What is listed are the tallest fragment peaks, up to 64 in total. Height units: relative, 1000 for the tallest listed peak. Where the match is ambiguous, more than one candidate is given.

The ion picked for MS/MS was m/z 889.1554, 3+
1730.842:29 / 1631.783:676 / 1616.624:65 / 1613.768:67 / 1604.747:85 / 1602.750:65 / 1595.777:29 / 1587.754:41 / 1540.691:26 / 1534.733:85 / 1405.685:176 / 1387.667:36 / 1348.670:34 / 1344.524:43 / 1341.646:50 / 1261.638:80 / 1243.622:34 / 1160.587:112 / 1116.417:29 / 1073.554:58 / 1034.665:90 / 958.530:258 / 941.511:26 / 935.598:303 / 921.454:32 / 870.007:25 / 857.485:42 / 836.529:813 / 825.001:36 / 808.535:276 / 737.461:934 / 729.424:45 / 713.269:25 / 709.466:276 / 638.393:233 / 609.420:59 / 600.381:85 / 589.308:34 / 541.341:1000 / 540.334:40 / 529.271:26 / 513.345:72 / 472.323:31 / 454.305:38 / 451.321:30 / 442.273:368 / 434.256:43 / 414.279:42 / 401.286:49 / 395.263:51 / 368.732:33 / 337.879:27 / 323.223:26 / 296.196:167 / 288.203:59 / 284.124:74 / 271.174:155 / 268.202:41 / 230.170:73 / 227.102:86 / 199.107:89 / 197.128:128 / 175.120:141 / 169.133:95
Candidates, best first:
  (+304.21)-HVPVVVVPEGSTSDTQEQAILR: 99%
PTMs: a TMTpro tag on the N-terminus; Molecular formula: C110[13C]7H194N30[15N]2O38; Monoisotopic mass: 2664.4407 Da; Error: +1.4 ppm; Matched intensity: 88%; Bonds covered: 21 of 21; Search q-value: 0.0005; Source protein: Dolichyl-diphosphooligosaccharide--protein glycosyltransferase subunit 2 (Rpn2, Q9DBG6); Taxon: Mus musculus; Neutral mass: 2664.444 Da; Peptide ends: one end was not made by the enzyme; Order not shown by the fragments: none
Fragment assignments: b(2)+ (541.341), b(4)+ (737.461), b(5)+ (836.529), y(15)+ (1631.783), b(1)+ (442.273), b(6)+ (935.598), a(4)+ (709.466), a(5)+ (808.535), y(8)+ (958.530), b(3)+ (638.393), y(13)+ (1405.685), internal VPV (296.196), b(2)++ (271.174), y(1)+ (175.120), internal VP (197.128), y(10)+ (1160.587), internal VP-CO (169.133), b(7)+ (1034.665), internal PE-CO (199.107), internal PE (227.102), y(14)+ (1534.733), y(5)+ (600.381), y(11)+ (1261.638), internal PEG (284.124), a(2)+ (513.345), y(15)-H2O+ (1613.768), y(2)+ (288.203), y(9)+ (1073.554), internal VPVV (395.263), y(3)+ (401.286), y(6)+ (729.424), a(1)+ (414.279), y(7)+ (857.485), y(13)-H2O+ (1387.667), y(11)-H2O+ (1243.622), y(12)+ (1348.670), y(4)+ (472.323), y(16)+ (1730.842), y(8)-NH3+ (941.511)

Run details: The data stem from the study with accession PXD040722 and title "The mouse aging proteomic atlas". Species of origin: Mus musculus. Recorded for this sample: strain: C57BL/6J; genotype: wild type; mixed in run: ages 6, 15, 24 and 30 months. Proteins were proteolysed with trypsin. The mass spectrometer was Orbitrap Fusion Lumos.